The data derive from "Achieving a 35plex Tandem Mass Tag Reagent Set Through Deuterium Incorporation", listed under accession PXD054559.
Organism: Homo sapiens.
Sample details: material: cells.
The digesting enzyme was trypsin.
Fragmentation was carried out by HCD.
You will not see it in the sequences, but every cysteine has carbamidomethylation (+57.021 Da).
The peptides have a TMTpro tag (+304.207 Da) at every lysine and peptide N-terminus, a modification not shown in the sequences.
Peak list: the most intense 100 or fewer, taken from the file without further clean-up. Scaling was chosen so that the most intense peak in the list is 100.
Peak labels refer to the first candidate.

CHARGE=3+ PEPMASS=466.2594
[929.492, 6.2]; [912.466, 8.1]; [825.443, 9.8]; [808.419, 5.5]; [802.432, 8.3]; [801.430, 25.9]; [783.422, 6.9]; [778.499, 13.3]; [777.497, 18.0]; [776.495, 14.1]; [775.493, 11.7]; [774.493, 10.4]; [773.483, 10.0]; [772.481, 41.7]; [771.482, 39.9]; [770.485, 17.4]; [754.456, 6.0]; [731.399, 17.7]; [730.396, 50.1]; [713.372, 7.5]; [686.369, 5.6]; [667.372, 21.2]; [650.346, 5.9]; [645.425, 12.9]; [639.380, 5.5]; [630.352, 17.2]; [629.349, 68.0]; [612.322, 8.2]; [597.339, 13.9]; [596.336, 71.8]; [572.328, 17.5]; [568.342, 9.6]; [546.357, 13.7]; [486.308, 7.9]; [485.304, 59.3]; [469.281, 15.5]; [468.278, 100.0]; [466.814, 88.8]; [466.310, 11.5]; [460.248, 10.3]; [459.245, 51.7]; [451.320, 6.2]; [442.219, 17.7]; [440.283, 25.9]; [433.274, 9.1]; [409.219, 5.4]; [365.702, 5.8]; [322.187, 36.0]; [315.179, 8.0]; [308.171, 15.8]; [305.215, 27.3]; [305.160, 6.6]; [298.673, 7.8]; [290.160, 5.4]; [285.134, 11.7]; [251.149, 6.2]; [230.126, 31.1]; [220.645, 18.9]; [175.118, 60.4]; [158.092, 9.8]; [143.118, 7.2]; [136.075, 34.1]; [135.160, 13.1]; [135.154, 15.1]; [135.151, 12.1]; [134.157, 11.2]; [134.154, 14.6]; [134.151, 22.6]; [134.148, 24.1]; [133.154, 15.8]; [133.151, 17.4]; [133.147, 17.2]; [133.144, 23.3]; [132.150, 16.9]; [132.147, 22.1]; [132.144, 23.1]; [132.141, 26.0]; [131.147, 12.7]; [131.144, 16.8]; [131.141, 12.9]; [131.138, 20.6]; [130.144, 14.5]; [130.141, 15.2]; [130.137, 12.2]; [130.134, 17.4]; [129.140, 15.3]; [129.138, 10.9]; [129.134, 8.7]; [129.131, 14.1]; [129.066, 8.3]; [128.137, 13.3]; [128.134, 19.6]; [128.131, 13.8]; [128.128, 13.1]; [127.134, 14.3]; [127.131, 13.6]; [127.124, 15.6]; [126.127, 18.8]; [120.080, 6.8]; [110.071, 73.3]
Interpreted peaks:
175.118 y(1)
322.187 y(2)
459.245 y(3)
230.126 y(3)++
572.328 y(4)
629.349 y(5)
315.179 y(5)++
730.396 y(6)
365.702 y(6)++
801.430 y(7)
929.492 y(8)
468.278 b(1)
596.336 b(2)
667.372 b(3)
825.443 b(5)
158.092 y(1)-NH3
305.160 y(2)-NH3
442.219 y(3)-NH3
612.322 y(5)-NH3
713.372 y(6)-NH3
783.422 y(7)-H2O
912.466 y(8)-NH3
650.346 b(3)-NH3
808.419 b(5)-NH3
440.283 a(1)
568.342 a(2)
639.380 a(3)
251.149 int. LH
285.134 int. HF
308.171 int. GLH
409.219 int. TGLH
110.071 imm H
120.080 imm F
136.075 imm Y
305.215 whole tag
126.127 tag reporter
127.124 tag reporter
127.131 tag reporter
127.134 tag reporter
128.128 tag reporter
128.131 tag reporter
128.134 tag reporter
128.137 tag reporter
129.131 tag reporter
129.134 tag reporter
129.138 tag reporter
129.140 tag reporter
130.134 tag reporter
130.137 tag reporter
130.141 tag reporter
130.144 tag reporter
131.138 tag reporter
131.141 tag reporter
131.144 tag reporter
131.147 tag reporter
132.141 tag reporter
132.144 tag reporter
132.147 tag reporter
132.150 tag reporter
133.144 tag reporter
133.147 tag reporter
133.151 tag reporter
133.154 tag reporter
134.148 tag reporter
134.151 tag reporter
134.154 tag reporter
134.157 tag reporter
135.151 tag reporter
135.154 tag reporter
135.160 tag reporter
460.248 y(3) M+1
469.281 b(1) M+1
597.339 b(2) M+1
630.352 y(5) M+1
731.399 y(6) M+1
802.432 y(7) M+1
Leading candidate: YQATGLHFR
Confidence: secure, 99%
Alternatives: none
Mods: only the fixed ones | Elemental formula: C58[13C]7H98N16[15N]2O16 | Calculated mass: 1395.7584 Da | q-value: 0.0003 | Organism: Homo sapiens | Residues the ladder does not order: none